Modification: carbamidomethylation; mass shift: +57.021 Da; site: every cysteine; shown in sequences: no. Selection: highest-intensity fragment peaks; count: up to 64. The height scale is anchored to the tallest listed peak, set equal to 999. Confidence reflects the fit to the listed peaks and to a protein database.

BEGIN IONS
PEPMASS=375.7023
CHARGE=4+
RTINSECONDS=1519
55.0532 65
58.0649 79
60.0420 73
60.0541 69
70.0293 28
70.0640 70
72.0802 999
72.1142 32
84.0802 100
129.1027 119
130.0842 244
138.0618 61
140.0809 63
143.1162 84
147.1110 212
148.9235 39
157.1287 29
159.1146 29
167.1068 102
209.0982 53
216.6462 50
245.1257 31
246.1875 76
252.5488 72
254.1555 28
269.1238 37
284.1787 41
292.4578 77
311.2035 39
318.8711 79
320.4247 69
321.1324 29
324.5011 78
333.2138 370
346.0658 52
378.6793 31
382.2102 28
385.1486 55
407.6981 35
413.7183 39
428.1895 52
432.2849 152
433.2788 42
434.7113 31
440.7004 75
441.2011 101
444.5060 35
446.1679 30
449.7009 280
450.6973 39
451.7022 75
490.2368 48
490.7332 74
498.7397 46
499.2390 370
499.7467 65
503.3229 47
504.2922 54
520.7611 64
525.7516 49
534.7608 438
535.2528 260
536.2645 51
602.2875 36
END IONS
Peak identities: 147.11 (y1+), 333.21 (y3+), 432.28 (y4+), 216.65 (y4++), 503.32 (y5+), 449.70 (b7++), 499.24 (b8++), 534.76 (b9++), 129.10 (y1-H2O+), 130.08 (y1-NH3+), 269.12 (b2-NH3+), 440.70 (b7-H2O++), 490.24 (b8-H2O++), 490.73 (b8-NH3++), 525.75 (b9-H2O++), 70.06 (immonium P), 72.08 (immonium V), 84.08 (immonium K-NH3)
Plausible peptides:
* ERPDREDVAVSVK - very likely, 90%
Modified residues: none; Molecular formula: C62H106N20O23; Monoisotopic mass: 1498.7740 Da; Share of listed intensity explained: 59%; Backbone bonds with an ion: 5 of 12; From protein: FAD-dependent oxidoreductase (fixC, I3R5W1); Protein's organism: Haloferax mediterranei

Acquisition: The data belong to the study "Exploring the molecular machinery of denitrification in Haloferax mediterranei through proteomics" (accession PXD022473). The sample was sourced from Haloferax mediterranei ATCC 33500. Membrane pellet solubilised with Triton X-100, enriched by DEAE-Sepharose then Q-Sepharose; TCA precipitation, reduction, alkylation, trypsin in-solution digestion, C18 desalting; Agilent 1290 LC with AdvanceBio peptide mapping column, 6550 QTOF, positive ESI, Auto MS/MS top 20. Experimental condition: strain: R-4 (ATCC 33500); material: membrane fraction (detergent micelles); genotype: wild type; treatment: anaerobic with 50 mM nitrate (denitrifying); time: 6 days anaerobic incubation; medium: 20% salt water with 0.5% yeast extract; extract: Triton X-100 solubilised membrane proteins; method: reversed-phase peptide LC, positive ESI QTOF, Auto MS/MS. Enzyme used for proteolysis: trypsin. Fragmented by CID.